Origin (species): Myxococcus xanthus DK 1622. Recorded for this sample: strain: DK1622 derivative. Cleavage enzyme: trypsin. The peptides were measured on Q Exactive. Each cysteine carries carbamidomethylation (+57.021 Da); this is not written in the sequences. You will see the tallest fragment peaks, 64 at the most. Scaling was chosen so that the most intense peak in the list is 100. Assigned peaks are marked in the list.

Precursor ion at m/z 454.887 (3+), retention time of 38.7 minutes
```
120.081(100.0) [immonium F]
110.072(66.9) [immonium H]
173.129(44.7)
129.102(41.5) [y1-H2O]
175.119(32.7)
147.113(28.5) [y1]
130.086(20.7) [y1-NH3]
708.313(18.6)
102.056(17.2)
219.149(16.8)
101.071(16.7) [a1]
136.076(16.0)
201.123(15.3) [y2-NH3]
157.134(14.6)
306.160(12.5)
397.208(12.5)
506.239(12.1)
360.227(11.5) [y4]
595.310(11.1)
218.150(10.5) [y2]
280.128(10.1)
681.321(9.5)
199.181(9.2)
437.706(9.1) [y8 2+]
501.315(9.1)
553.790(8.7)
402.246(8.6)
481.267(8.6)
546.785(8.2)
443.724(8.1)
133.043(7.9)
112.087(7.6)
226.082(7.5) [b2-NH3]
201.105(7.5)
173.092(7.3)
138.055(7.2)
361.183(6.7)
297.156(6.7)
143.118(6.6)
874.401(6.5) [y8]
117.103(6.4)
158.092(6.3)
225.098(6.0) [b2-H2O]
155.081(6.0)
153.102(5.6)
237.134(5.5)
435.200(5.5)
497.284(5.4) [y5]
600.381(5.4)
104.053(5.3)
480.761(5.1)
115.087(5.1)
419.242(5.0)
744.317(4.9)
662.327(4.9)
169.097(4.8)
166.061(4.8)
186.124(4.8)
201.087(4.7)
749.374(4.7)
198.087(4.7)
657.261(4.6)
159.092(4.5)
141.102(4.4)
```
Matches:
1) QNVFDDFHAAAK	highly likely
Modified residues: none
Calculated monoisotopic mass: 1361.6364 Da
Intensity explained: 43%
Bond coverage: 5 of 11
Neutral mass: 1361.639 Da
Residues whose order the peaks leave open: Q1-F4, D5-F7